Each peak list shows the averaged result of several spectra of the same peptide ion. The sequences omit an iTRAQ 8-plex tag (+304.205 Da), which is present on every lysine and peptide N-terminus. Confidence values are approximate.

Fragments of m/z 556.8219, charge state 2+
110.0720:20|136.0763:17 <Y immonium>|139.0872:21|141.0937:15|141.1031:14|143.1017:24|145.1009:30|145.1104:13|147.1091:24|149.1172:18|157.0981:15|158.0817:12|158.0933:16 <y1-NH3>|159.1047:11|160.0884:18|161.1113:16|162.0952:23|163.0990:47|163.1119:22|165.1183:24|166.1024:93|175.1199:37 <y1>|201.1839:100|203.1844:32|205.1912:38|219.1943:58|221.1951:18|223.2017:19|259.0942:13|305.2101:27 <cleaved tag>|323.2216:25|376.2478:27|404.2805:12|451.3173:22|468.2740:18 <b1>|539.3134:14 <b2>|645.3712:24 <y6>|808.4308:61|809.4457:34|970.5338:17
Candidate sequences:
- YALTQGR [90%]
Modifications: only the fixed ones
Molecular formula: C42[13C]7H81N14[15N]O14
Backbone bonds with an ion: 3 of 6
Protein: N-acetylglucosamine-6-phosphate deacetylase (nagA, P0AF18)

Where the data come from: Organism(s): Escherichia coli. The fragments were produced by HCD.